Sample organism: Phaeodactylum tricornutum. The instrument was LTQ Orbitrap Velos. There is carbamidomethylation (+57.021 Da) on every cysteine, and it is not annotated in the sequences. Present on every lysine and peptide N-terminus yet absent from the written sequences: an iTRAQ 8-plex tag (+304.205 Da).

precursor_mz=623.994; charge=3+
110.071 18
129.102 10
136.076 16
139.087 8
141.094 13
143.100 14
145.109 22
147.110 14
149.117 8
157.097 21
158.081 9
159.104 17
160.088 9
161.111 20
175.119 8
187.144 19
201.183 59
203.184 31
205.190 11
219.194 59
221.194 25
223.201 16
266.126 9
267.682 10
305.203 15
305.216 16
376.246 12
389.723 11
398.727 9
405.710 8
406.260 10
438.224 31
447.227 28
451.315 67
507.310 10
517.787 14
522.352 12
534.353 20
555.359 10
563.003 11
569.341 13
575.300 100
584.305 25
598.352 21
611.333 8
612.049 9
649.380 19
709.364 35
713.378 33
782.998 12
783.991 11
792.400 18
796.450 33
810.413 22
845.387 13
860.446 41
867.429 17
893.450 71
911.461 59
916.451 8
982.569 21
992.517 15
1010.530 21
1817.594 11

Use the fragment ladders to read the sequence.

Charge 3+ and m/z 623.994 put the neutral mass of the precursor at 1868.960 Da.

y ions read from the C-terminal end; the starting point is water plus a proton (19.018):
y1 451.315: +432.297 = K(+304.21)
y2 598.352: +147.037 = M(+15.99)
y3 713.378: +115.026 = D
y4 860.446: +147.068 = F
Subtracting the last y ion from MH+: 1009.52 = a gap (residues unknown)

b series | from N-terminus | start H+ (1.007):
b1 406.260: +405.253 = T with the terminal +304.21
b2 507.310: +101.050 = T
b4 709.364: +202.054 = a mass that would fit D + S
b5 810.413: +101.049 = T
b6 911.461: +101.048 = T
b7 1010.530: +99.069 = V

Putting the steps together: TT[202.054 Da]TTVFDM(+15.99)K. This is not a full sequence.

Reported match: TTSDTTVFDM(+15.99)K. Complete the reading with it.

The gap of 202.054 is SD, calculated 202.059.
Total: 1868.965 Da calculated, 1868.960 Da from the precursor.

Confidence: 99%
Fragment assignments: y1 (451.32) | y2 (598.35) | y3 (713.38) | y4 (860.45) | b1 (406.26) | b2 (507.31) | b4 (709.36) | b5 (810.41) | b6 (911.46) | b7 (1010.53) | y2-CH4SO (534.35) | y3-CH4SO (649.38) | y4-CH4SO (796.45) | b5-H2O (792.40) | b6-H2O (893.45) | b7-H2O (992.52) | tag ion (305.22)